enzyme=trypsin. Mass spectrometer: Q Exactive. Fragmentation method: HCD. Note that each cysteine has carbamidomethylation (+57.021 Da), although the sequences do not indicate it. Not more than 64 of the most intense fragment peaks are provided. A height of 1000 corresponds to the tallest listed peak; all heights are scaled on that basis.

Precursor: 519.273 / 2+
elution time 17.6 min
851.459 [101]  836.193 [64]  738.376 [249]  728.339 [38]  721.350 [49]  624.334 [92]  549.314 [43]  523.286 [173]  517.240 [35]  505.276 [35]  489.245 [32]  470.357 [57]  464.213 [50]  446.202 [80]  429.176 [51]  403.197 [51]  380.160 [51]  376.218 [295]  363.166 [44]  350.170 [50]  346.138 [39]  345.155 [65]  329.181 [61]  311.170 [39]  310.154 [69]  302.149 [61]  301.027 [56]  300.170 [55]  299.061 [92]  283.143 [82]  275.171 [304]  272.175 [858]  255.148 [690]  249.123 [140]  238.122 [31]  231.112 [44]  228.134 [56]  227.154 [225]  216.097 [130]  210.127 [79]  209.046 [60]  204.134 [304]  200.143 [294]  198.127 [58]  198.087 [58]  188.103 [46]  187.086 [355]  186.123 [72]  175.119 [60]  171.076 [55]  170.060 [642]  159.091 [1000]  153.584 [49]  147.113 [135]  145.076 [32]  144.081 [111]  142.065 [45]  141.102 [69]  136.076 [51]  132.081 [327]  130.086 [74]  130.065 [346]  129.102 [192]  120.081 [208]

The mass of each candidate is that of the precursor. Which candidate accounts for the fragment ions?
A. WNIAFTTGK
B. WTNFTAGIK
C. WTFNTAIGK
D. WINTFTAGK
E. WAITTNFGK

D.

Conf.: 0.99
Interpreted peaks:
* 159.091 = immonium W
* 272.175 = a2
* 204.134 = y2
* 275.171 = y3
* 376.218 = y4
* 738.376 = y7
* 120.081 = immonium F
* 129.102 = y1-H2O
* 523.286 = y5
* 249.123 = int TF
* 147.113 = y1
* 216.097 = int NT
* 851.459 = y8
* 624.334 = y6
* 130.086 = y1-NH3
* 186.123 = y2-H2O
* 345.155 = int NTF-H2O
* 329.181 = int INT
* 198.087 = int NT-H2O
* 228.134 = int IN
* 300.170 = b2
* 464.213 = int NTFT
* 350.170 = int TFT
* 721.350 = y7-NH3
* 188.103 = int NT-CO
* 231.112 = int TF-H2O
* 363.166 = int NTF
* 311.170 = int INT-H2O
* 505.276 = y5-H2O